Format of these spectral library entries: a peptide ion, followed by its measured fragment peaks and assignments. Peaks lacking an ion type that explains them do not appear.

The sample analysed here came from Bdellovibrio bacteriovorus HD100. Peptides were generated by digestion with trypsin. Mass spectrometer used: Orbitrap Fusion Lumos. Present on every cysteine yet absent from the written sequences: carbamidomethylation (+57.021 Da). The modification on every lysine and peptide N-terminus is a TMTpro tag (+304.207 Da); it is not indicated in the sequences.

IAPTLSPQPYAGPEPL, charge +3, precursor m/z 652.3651
155.081	43	GP internal
199.107	44	PT internal
226.118	258	PQ internal
227.102	110	PE internal
229.154	999	y2+
233.128	136	PY-CO internal
261.123	100	PY internal
284.123	87	GPE internal
305.213	48	cleaved tag
313.149	32	SPQ internal
332.159	134	PYA internal
355.162	57	AGPE internal
389.181	92	QPY internal
390.303	90	a1+
418.298	325	b1+
437.235	35	y4-H2O+
486.233	64	PQPY internal
489.335	546	b2+
512.271	18	y5+
557.270	45	PQPYA internal
614.291	63	PQPYAG internal
615.274	139	PYAGPE internal
669.425	144	b4-H2O+
687.435	323	b4+
772.525	51	a5+
782.505	37	b5-H2O+
800.518	190	b5+
843.424	47	y8+
859.555	46	a6+
869.540	127	b6-H2O+
887.550	336	b6+
1084.665	22	a8+
1112.659	106	b8+
Est. probability: 99%

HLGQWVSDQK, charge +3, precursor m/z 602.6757
159.091	300	W immonium
221.640	44	b1++
278.182	67	b2++
281.679	43	y2-NH3++
299.171	36	LGQ internal
305.214	105	cleaved tag
306.693	190	b3++
370.722	999	b4++
414.279	131	a1+
442.273	539	b1+
451.320	398	y1+
463.762	351	b5++
513.296	172	b6++
527.362	32	a2+
547.808	26	b7-H2O++
555.357	213	b2+
561.371	41	y2-H2O+
562.352	176	y2-NH3+
579.378	287	y2+
612.379	339	b3+
614.324	29	b8++
677.378	11	y3-NH3+
694.405	207	y3+
712.442	114	a4+
740.438	539	b4+
763.423	50	y4-H2O+
764.407	40	y4-NH3+
781.437	812	y4+
862.495	22	y5-H2O+
863.484	12	y5-NH3+
880.506	166	y5+
898.522	56	a5+
926.514	56	b5+
1025.591	19	b6+
1066.584	28	y6+
1227.640	14	b8+
Est. probability: 99%